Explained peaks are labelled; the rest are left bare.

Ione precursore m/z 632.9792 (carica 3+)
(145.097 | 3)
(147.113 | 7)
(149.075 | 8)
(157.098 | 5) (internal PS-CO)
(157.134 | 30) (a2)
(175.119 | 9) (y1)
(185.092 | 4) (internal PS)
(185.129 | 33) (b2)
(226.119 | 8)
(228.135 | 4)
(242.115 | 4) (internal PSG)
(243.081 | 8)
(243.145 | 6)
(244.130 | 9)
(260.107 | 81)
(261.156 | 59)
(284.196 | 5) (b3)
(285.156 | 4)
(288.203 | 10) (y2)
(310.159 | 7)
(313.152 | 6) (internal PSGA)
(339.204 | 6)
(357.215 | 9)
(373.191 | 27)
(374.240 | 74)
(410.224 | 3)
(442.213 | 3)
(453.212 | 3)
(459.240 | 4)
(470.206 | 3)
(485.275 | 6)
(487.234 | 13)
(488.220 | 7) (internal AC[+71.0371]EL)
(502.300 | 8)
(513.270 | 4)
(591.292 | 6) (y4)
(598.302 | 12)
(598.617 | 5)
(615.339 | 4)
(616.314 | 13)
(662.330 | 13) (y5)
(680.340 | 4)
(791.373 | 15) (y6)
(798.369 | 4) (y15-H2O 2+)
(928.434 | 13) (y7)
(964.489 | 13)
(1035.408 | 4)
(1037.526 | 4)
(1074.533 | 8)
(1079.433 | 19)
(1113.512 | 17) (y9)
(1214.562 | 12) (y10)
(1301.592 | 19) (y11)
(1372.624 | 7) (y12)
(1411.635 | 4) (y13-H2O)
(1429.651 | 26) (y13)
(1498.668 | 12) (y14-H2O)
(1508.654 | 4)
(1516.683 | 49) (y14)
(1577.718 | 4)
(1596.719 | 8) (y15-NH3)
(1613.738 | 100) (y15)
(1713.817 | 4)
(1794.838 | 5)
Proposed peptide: AIVPSGASTGQHEAC[+71.0371]ELR
Confidence: 0.75
Precursor neutral mass: 1895.916 Da

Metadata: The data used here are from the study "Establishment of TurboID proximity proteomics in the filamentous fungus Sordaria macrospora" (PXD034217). Species: Sordaria macrospora. Experimental condition: material: mycelium; medium: Sordaria Westergaard's medium with 50 nM biotin and 40 mg/L arginine; time: 4 days growth; treatment: biotin boost 10 µM, 30 min; extract: biotin affinity purification (Strep-Tactin). Digestion of the proteins employed trypsin. Recorded on Q Exactive HF. Fragment m/z values are singly charged equivalents where a charge could be assigned, and as recorded otherwise.